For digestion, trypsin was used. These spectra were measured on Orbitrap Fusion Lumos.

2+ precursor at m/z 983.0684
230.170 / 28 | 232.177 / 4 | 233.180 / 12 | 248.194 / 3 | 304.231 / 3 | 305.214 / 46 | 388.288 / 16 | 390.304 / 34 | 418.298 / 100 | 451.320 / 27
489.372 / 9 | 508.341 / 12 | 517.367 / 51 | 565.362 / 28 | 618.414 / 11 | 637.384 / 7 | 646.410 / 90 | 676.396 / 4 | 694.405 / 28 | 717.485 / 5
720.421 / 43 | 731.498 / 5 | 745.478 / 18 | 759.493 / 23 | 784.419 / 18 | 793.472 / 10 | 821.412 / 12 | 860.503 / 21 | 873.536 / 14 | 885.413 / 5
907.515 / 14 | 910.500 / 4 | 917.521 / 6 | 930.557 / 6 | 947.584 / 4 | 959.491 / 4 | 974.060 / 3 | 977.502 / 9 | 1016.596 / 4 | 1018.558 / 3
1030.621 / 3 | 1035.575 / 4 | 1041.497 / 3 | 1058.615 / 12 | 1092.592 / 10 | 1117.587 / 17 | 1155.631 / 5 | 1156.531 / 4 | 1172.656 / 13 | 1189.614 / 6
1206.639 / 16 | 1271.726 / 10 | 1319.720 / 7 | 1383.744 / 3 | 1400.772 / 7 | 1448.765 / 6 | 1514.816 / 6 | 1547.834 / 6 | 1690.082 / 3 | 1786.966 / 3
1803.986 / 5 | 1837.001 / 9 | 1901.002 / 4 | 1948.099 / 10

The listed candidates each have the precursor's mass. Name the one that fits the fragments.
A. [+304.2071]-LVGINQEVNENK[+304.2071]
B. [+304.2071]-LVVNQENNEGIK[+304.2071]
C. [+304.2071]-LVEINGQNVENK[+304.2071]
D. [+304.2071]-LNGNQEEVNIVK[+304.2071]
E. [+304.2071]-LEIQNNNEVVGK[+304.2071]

Option C.

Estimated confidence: 0.99
Interpreted peaks:
m/z 305.21: intact tag
m/z 390.30: a1
m/z 418.30: b1
m/z 451.32: y1
m/z 489.37: a2
m/z 517.37: b2
m/z 565.36: y2
m/z 618.41: a3
m/z 646.41: b3
m/z 676.40: y3-H2O
m/z 694.41: y3
m/z 731.50: a4
m/z 759.49: b4
m/z 793.47: y4
m/z 873.54: b5
m/z 907.52: y5
m/z 930.56: b6
m/z 974.06: parent-H2O++
m/z 1018.56: y6-NH3
m/z 1030.62: a7
m/z 1035.58: y6
m/z 1058.62: b7
m/z 1092.59: y7
m/z 1155.63: b8-NH3
m/z 1172.66: b8
m/z 1189.61: y8-NH3
m/z 1206.64: y8
m/z 1271.73: b9
m/z 1319.72: y9
m/z 1383.74: b10-NH3
m/z 1400.77: b10
m/z 1448.77: y10
m/z 1514.82: b11
m/z 1547.83: y11